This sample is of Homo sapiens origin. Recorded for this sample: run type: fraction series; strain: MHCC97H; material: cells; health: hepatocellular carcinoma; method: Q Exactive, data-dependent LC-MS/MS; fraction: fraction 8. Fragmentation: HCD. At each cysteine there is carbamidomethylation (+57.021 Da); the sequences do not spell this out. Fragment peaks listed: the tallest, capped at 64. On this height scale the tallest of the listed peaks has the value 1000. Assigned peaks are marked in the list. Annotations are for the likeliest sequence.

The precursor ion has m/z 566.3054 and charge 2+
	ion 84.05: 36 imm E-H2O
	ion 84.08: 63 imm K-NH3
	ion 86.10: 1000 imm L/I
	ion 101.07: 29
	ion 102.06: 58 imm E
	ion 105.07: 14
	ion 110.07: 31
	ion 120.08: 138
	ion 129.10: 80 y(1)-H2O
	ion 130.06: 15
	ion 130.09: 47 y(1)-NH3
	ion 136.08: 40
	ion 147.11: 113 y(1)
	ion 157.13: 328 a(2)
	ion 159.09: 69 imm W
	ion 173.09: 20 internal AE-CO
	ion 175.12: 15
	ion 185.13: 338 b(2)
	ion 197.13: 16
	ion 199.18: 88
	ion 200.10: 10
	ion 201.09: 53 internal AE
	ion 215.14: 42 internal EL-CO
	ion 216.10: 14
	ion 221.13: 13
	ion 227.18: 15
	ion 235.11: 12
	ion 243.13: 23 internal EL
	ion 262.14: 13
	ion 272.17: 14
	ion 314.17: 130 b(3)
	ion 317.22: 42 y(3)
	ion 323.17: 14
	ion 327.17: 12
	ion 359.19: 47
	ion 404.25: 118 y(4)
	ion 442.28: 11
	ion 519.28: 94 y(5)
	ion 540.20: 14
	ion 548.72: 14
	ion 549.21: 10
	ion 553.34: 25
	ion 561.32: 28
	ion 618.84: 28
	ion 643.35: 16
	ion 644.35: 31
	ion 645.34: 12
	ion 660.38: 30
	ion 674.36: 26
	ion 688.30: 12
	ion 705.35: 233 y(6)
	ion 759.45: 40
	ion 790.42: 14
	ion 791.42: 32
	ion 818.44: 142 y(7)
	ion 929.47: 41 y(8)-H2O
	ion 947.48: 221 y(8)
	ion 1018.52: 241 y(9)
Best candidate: IAELWDSGIK
Estimated confidence: 99%
Formula: C52H82N12O16 | Monoisotopic mass: 1130.5972 Da | Precursor mass error: -0.8 ppm | Matched intensity: 80% | Source protein: Histidine--tRNA ligase, mitochondrial (HARS2, P49590) | Position in protein: 429-438 | Organism: Homo sapiens | Order taken from the database: G8-I9